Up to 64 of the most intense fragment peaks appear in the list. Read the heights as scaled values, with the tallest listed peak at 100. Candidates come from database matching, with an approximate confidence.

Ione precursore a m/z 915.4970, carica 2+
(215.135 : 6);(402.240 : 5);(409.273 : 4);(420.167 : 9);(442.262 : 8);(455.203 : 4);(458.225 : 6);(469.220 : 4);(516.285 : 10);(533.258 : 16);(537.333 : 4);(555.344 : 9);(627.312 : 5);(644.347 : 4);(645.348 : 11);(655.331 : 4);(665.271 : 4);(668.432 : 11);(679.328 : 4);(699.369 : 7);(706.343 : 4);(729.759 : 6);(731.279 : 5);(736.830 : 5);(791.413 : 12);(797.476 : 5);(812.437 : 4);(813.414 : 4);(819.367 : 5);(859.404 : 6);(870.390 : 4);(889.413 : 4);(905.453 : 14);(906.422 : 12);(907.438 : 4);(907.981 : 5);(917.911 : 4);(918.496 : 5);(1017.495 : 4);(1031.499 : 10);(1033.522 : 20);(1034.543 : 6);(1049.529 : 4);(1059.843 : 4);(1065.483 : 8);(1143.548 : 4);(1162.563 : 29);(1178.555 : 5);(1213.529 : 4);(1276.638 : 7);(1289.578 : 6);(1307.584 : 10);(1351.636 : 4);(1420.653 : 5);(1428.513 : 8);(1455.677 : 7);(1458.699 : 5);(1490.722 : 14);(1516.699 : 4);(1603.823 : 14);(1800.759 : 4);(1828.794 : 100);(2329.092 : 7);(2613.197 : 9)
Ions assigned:
402.240  y3 +VQR
516.285  y4 +N
644.347  y5 +Q
791.413  y6 +F
905.453  y7 +N
1033.522  y8 +Q
1162.563  y9 +E
1490.722  y12 +SQL
1603.823  y13 +L
555.344  b5
668.432  b6 +L
797.476  b7 +E
627.312  y5-NH3
409.273  b4-H2O
537.333  b5-H2O
442.262  internal-LLSQ
458.225  internal-SQLE
Call: LLLSQLEQNFQNVQR 0.99
Mods: none; Calculated mass: 1828.9795 Da; Precursor error: -0.1 ppm; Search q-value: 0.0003; Protein: Cilia- and flagella-associated protein 157 (Cfap157, Q0VFX2); Residues: 311-325; Protein's organism: Mus musculus; Precursor neutral mass: 1828.979 Da; Order not shown by the fragments: S4-Q5, V13-R15

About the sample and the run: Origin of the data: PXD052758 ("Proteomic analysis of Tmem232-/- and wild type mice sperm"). Source species: Mus musculus. Sample details: material: sperm from caudal epididymis; time: 8 weeks old; multiplexed genotypes: Tmem232 knockout and wild type. Protein digestion was performed with trypsin. Measured on timsTOF Pro. The software merged each recognised isotope cluster into one peak at charge 1.